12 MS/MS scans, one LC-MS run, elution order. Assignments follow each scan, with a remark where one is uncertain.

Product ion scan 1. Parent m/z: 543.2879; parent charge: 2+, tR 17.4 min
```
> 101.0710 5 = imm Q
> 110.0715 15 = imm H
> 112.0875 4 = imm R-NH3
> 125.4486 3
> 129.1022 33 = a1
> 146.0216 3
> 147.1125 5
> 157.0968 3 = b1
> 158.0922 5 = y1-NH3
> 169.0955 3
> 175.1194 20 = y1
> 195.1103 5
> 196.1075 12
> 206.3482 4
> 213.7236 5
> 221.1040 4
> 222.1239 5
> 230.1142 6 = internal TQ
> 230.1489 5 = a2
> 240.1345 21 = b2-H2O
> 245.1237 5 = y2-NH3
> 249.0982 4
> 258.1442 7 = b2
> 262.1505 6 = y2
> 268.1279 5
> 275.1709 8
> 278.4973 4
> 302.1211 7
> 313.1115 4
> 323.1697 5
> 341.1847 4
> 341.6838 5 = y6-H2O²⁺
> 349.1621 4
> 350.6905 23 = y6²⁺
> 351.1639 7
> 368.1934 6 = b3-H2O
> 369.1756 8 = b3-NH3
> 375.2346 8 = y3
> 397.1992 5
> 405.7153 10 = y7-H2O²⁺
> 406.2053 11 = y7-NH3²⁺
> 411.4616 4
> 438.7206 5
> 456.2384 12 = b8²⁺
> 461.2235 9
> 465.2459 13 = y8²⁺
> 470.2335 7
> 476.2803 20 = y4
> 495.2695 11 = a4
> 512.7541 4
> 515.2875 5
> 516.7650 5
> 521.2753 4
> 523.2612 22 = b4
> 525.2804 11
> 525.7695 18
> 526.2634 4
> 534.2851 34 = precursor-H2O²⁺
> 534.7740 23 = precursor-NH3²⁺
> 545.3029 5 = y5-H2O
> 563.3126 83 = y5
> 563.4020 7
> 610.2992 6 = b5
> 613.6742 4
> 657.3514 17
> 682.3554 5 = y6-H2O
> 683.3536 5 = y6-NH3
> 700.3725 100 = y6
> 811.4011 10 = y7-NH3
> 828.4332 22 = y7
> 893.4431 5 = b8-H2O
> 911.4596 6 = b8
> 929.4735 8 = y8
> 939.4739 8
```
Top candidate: (fo)-KTQHSTLSR - highly likely
Order not fixed by the main ion series: none

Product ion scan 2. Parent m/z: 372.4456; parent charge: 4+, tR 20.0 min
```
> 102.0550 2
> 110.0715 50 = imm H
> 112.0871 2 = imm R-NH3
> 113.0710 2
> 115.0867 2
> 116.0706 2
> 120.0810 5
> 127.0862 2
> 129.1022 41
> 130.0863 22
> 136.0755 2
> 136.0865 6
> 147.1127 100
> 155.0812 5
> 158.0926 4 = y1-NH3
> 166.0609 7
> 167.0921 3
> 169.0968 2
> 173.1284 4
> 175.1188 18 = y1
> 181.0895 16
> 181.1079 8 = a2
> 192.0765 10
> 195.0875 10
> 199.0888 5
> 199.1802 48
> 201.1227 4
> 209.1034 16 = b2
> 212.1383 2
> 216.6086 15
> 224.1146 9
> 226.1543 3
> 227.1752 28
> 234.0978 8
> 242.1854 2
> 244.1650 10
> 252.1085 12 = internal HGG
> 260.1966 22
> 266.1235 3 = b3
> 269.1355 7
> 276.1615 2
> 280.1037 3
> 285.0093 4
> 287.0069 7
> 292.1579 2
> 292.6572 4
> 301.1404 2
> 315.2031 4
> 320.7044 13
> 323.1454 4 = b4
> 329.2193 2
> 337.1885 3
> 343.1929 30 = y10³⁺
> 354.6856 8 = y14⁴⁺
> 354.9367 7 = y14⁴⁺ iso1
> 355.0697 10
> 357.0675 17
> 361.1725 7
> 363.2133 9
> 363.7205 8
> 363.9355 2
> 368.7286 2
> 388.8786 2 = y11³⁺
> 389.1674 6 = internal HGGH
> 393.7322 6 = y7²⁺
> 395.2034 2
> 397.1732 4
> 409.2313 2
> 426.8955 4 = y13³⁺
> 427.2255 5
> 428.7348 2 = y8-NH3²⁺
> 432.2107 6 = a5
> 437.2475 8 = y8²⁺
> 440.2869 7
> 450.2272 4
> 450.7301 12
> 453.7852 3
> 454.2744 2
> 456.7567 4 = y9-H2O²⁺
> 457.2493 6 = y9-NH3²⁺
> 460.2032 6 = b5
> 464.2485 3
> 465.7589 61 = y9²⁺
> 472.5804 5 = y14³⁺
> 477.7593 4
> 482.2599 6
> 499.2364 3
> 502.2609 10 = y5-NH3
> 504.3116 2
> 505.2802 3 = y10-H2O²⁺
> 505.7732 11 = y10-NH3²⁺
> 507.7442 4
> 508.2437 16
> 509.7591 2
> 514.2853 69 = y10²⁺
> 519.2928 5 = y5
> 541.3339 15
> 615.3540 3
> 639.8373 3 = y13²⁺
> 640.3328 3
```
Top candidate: AHGGHPGSPR(me)GSLSR - highly likely
Taxon: Mus musculus
Order not fixed by the main ion series: P9-R10, G11-S14

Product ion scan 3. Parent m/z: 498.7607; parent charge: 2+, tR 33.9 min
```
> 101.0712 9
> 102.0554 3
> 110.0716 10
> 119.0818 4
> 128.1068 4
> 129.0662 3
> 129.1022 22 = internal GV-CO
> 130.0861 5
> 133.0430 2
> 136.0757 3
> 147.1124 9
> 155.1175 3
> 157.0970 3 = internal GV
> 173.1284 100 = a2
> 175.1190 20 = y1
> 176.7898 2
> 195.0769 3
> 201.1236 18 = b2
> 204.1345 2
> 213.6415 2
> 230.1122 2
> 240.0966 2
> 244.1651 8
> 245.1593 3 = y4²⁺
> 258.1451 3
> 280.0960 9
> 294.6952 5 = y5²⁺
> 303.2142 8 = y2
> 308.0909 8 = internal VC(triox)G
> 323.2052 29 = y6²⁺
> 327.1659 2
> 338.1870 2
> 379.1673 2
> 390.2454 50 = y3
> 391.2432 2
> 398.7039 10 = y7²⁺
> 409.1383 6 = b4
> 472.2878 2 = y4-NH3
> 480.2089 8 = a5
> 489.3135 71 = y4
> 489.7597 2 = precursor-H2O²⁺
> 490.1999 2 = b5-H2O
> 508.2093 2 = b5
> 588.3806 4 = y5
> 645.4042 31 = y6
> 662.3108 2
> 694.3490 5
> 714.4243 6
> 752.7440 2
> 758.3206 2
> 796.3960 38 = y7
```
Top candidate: TVC(triox)GVVSKR - highly likely
Taxon: Mus musculus
Order not fixed by the main ion series: T1-V2

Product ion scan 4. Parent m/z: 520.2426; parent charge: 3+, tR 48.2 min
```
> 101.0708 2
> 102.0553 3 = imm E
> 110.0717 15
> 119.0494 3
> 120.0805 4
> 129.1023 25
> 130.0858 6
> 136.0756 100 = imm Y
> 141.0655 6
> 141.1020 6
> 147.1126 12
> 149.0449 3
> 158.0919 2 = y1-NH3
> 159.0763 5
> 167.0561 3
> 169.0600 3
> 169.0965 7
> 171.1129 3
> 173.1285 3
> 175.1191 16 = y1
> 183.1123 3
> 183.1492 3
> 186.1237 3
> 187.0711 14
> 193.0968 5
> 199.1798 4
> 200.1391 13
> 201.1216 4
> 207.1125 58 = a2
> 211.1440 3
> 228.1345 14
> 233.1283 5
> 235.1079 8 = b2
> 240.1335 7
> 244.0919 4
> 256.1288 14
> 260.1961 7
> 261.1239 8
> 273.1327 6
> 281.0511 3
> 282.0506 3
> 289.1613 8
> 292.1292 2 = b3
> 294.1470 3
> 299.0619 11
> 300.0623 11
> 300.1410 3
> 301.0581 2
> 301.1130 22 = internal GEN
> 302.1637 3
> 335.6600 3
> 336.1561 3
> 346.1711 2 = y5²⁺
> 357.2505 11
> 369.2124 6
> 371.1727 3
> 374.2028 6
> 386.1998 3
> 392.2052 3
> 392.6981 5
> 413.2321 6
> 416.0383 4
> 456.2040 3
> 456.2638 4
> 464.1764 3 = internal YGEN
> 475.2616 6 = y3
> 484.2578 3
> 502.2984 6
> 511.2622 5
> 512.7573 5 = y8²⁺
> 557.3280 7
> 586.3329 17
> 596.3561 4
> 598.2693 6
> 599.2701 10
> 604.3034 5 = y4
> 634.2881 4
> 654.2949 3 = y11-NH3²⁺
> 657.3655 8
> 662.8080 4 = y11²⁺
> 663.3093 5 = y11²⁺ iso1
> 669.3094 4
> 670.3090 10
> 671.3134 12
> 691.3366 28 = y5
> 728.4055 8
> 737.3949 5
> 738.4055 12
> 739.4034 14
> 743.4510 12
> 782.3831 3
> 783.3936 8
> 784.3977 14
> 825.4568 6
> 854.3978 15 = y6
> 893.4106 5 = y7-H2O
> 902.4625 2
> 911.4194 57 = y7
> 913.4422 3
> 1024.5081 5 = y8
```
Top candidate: AYGENIGYSEK(cam)DR - about even; or AYGENIGYSEKD(cam)R - less likely
The fragments leave the site open.

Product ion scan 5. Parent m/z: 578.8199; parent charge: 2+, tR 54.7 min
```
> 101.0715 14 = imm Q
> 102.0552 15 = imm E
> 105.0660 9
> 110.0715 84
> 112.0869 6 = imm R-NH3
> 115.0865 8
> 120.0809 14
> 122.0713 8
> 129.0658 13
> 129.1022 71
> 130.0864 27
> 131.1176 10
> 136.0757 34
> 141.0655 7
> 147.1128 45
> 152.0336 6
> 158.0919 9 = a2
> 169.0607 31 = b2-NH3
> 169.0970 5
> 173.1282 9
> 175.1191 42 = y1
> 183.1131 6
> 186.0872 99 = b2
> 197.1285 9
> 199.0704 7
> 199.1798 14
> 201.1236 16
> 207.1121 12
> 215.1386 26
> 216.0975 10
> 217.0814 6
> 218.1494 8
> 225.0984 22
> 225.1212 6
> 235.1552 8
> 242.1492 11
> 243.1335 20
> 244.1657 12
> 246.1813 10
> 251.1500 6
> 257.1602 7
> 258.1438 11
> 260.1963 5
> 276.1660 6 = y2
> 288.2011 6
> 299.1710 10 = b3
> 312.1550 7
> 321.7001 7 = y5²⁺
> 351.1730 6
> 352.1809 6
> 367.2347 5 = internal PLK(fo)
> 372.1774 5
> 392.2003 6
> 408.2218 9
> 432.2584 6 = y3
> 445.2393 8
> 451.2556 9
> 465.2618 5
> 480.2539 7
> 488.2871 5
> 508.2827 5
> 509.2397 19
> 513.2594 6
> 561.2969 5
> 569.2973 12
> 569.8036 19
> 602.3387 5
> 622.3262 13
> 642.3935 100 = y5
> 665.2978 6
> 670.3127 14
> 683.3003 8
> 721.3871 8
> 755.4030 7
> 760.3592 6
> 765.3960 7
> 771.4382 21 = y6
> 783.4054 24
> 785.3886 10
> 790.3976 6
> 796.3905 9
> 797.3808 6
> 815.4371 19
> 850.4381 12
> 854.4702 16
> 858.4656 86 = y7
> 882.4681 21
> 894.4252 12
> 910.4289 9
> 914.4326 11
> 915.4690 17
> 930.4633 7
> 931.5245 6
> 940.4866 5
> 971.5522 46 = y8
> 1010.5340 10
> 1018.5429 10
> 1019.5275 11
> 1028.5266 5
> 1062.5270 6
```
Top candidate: GQISEPLK(fo)TR - highly likely
Taxon: Mus musculus
Order not fixed by the main ion series: G1-Q2, P6-L7

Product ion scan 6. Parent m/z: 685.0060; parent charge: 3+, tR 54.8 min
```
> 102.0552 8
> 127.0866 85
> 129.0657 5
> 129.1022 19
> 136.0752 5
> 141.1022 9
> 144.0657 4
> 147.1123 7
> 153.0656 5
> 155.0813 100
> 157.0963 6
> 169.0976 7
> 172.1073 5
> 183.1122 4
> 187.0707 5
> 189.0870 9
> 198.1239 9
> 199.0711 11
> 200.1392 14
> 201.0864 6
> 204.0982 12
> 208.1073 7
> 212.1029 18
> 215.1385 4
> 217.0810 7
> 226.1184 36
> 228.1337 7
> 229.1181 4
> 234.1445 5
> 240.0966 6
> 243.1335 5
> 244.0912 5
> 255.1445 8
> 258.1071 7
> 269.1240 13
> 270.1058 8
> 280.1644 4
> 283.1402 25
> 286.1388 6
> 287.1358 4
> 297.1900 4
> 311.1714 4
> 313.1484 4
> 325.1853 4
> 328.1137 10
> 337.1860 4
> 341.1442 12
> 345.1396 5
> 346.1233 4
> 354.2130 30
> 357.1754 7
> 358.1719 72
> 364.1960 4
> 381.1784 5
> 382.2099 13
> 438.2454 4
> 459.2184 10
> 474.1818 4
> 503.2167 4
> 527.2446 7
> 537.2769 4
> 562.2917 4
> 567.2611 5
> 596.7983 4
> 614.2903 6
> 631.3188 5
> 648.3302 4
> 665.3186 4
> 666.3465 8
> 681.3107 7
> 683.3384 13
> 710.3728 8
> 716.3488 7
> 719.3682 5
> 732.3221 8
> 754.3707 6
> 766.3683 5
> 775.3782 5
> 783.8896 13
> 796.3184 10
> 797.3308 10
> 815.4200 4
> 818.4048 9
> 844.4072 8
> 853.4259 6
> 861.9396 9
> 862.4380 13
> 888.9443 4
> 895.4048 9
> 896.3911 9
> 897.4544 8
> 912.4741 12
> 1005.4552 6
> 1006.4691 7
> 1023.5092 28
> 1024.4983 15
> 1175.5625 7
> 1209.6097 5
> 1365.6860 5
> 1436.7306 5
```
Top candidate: unidentified

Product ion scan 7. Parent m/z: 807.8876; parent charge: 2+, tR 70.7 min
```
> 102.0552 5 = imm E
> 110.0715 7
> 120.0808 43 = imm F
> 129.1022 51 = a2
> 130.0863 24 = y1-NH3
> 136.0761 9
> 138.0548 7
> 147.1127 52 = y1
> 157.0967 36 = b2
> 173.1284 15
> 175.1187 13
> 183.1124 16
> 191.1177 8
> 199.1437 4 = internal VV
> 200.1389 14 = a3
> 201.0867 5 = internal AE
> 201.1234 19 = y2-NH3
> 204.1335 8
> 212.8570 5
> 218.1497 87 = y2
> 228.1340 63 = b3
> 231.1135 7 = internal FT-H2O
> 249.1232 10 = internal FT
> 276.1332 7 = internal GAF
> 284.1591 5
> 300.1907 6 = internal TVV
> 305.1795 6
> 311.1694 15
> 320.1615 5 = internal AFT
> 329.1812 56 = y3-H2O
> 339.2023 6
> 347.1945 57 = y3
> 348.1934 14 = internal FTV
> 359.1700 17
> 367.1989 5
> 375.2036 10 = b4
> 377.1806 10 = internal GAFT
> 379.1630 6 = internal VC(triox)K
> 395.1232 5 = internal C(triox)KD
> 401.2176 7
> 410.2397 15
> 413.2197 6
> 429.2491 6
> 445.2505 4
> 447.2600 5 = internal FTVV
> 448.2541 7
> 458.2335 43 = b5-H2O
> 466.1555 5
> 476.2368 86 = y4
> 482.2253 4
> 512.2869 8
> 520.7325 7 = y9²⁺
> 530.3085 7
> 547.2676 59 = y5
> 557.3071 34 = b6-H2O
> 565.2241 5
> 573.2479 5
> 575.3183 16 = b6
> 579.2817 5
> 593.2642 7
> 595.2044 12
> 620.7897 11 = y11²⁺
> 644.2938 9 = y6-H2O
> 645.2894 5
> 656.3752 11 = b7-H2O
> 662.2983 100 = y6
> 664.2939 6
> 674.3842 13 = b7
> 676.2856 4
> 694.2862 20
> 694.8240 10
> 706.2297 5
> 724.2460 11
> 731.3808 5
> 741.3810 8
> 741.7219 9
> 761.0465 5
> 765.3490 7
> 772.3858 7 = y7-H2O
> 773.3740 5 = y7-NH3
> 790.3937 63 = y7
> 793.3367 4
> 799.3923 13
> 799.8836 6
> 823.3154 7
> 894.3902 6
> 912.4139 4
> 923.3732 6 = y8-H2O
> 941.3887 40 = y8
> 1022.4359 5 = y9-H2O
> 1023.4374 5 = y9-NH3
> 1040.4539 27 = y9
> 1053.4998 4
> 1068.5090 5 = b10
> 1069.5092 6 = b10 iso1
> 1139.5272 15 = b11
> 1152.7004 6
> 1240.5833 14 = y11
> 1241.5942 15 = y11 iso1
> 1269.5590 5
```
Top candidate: VGAFTVVC(triox)KDAEEAK - highly likely
Taxon: Mus musculus
Order not fixed by the main ion series: V1-G2, T5-V6

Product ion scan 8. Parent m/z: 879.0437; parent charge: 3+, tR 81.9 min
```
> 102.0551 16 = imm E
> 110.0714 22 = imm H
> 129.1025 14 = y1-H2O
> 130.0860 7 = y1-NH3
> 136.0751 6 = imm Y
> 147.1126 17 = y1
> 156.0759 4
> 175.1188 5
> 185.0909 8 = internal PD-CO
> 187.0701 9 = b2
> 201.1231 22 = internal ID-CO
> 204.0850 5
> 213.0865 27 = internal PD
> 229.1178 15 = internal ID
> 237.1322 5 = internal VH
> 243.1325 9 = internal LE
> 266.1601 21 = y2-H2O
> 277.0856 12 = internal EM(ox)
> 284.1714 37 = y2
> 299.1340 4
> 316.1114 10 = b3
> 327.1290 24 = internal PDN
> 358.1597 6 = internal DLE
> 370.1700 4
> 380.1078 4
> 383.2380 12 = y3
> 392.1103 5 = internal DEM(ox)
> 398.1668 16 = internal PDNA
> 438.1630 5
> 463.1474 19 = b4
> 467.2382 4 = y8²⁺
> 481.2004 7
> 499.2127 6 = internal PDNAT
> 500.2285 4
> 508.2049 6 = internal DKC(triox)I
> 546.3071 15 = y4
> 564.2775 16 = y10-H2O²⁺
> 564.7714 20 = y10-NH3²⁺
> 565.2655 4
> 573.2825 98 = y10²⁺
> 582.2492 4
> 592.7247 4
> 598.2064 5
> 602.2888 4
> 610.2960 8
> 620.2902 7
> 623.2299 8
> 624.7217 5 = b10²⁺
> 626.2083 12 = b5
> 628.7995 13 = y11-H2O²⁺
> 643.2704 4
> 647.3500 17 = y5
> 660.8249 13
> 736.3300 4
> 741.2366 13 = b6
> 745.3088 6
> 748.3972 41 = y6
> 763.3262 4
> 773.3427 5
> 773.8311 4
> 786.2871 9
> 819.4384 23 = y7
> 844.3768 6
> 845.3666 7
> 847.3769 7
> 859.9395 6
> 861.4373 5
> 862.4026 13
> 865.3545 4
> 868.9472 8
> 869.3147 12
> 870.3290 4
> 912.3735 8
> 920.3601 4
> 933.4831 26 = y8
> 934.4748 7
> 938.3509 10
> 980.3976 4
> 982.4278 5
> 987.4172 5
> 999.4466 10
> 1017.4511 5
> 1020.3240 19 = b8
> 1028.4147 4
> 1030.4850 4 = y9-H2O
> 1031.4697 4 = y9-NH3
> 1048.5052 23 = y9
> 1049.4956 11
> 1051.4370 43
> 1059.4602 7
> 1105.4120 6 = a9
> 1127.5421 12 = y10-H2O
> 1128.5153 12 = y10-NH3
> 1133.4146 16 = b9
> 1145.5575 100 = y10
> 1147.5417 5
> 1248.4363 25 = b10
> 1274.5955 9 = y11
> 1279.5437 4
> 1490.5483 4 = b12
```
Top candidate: ADEM(ox)YDKC(triox)IDLEPDNATTYVHK - highly likely
Order not fixed by the main ion series: A1-D2, K7-C8

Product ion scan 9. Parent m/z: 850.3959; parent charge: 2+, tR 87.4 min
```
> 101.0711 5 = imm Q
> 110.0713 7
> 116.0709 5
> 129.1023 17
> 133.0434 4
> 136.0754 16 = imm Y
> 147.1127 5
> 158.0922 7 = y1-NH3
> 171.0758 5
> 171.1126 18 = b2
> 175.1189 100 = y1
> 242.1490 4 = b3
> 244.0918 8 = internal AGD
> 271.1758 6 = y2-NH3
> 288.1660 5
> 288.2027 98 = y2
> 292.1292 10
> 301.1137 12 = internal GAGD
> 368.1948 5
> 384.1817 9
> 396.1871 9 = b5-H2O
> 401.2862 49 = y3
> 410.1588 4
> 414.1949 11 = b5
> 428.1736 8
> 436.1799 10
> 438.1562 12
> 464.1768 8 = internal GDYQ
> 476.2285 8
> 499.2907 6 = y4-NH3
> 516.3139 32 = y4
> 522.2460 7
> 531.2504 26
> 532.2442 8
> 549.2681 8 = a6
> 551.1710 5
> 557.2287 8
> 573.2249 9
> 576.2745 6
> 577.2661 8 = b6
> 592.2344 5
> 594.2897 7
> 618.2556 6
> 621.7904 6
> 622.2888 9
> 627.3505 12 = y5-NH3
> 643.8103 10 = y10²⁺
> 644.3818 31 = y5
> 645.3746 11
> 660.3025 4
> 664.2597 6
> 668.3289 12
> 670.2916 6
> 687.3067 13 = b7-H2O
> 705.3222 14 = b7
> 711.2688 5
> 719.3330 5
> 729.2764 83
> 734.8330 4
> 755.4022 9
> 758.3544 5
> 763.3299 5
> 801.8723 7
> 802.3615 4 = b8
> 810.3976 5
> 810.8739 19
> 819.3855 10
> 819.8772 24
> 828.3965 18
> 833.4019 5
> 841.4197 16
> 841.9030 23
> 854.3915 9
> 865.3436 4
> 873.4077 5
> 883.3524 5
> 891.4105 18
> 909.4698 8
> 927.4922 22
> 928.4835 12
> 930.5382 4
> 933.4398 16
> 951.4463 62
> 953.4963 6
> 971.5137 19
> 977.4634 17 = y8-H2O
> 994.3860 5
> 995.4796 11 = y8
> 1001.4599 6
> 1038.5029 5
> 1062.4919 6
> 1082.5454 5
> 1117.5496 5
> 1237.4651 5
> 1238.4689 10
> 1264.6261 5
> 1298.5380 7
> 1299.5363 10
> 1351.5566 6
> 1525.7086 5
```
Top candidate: IGAGDYQPTEQDILR + an aluminium ion in place of three protons (+23.958 Da) (site open) - highly likely
Taxon: Mus musculus

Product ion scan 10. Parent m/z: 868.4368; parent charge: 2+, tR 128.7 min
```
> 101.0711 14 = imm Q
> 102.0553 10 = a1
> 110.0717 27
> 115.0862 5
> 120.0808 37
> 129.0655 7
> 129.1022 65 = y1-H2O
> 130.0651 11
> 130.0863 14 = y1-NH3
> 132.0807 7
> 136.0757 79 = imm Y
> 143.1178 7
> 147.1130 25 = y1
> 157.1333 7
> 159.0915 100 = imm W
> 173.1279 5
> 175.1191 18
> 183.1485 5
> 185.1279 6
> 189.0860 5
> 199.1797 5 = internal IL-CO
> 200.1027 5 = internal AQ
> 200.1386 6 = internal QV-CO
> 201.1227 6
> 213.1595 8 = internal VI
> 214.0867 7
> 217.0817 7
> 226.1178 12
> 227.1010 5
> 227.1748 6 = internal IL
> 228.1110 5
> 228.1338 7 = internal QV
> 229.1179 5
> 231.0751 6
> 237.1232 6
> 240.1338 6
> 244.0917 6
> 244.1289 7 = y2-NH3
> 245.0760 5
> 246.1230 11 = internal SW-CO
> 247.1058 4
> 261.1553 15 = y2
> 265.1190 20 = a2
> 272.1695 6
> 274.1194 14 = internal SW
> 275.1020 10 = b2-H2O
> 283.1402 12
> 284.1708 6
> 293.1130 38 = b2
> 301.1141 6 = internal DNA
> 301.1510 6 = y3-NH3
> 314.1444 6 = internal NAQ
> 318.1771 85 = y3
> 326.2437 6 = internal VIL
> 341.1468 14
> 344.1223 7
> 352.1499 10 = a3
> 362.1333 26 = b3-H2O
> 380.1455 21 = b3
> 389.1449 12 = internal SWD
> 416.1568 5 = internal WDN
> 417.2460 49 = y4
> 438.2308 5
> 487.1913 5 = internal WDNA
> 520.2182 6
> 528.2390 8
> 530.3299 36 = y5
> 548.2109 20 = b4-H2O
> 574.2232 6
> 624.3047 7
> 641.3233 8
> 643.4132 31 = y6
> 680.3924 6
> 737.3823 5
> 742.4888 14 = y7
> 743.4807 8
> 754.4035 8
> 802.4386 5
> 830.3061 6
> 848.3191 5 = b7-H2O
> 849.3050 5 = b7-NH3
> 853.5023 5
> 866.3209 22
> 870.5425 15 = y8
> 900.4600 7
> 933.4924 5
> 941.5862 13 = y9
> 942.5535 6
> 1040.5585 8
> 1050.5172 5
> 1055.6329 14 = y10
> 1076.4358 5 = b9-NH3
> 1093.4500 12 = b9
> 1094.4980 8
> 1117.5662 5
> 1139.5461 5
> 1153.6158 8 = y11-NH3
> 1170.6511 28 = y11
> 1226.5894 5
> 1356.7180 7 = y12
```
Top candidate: (fo)-TYSWDNAQVILVGNK - about even; or TYS(fo)WDNAQVLLVGNK - less likely; or T(fo)YSWDNAQVILVGNK - less likely; or TYS(fo)WDNAQVILVGNK - less likely

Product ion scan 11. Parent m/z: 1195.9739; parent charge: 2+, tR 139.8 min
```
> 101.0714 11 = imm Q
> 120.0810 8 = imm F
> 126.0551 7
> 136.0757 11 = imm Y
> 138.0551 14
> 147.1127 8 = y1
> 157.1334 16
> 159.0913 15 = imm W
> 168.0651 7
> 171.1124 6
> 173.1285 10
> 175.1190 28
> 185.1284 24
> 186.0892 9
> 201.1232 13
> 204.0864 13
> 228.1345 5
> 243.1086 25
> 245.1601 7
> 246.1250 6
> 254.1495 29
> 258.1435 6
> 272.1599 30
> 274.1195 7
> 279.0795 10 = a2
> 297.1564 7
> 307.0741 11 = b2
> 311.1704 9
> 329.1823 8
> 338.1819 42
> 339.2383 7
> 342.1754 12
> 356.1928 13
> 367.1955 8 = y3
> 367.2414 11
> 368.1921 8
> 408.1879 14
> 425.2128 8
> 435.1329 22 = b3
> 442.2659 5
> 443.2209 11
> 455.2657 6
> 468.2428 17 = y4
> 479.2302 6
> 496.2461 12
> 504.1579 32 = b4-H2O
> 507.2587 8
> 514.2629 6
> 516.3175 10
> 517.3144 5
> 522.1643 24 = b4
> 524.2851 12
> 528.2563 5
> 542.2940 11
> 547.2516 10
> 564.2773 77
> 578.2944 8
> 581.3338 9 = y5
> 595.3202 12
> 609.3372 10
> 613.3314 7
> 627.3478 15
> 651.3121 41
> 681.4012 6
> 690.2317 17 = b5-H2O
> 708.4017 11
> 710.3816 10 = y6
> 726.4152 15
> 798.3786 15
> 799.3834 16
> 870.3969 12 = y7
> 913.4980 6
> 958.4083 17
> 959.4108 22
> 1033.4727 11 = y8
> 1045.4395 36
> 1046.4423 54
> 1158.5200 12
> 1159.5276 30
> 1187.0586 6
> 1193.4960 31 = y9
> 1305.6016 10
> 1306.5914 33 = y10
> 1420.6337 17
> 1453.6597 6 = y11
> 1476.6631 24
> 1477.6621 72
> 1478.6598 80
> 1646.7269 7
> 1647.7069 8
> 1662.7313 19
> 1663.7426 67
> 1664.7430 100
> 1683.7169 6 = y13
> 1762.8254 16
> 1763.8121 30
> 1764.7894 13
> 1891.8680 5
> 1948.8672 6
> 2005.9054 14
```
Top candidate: C(pyrocam)YQSWDDFIC(cam)YC(cam)ELTGYK - more likely than not

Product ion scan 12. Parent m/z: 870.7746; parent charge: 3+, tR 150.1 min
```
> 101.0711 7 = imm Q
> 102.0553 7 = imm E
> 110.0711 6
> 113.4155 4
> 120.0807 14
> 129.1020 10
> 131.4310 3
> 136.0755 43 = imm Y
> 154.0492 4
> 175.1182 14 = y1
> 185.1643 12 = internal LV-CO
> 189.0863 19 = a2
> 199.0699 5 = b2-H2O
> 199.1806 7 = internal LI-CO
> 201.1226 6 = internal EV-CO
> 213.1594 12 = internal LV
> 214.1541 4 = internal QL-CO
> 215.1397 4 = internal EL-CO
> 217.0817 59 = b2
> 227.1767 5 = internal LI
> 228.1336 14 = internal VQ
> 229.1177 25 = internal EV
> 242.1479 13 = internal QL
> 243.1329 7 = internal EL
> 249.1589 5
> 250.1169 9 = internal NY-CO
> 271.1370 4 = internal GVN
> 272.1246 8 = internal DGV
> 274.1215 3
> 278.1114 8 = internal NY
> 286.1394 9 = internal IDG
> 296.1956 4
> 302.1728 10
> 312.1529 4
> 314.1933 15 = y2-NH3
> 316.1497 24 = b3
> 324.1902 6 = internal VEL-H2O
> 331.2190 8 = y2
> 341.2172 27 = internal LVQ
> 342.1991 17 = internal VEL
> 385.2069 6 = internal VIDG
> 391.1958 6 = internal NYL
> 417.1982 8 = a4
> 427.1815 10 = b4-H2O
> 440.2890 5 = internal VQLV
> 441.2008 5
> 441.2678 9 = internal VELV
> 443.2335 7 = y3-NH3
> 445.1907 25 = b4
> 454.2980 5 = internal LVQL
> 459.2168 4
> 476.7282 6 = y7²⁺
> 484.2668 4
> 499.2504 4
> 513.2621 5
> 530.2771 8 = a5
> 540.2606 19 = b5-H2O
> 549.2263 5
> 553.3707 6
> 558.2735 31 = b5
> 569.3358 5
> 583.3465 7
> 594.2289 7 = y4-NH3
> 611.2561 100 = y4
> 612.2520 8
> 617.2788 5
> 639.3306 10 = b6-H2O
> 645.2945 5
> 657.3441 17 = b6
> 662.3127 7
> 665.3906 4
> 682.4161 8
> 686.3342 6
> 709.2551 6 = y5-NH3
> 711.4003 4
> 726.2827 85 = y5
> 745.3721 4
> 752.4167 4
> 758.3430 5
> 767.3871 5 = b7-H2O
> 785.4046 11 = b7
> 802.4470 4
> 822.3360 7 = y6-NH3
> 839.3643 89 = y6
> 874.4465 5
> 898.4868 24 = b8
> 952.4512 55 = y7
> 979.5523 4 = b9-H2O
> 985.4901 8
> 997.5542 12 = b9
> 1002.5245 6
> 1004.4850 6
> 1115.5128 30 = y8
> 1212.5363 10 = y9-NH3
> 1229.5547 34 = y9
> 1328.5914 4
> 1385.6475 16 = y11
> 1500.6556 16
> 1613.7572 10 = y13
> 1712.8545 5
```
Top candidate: SEVELVQLVIDGVNYLIDC(triox)ERR - highly likely
Taxon: Mus musculus
Order not fixed by the main ion series: S1-E2, I10-D11, G12-V13, C19-E20

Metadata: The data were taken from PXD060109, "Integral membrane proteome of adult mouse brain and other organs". Sample origin: Mus musculus. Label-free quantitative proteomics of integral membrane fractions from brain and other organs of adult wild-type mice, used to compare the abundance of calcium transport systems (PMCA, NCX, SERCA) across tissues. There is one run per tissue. Conditions of this sample: genotype: wild type; material: forebrain; extract: integral membrane fraction (carbonate-extracted); time: adult. enzyme=trypsin.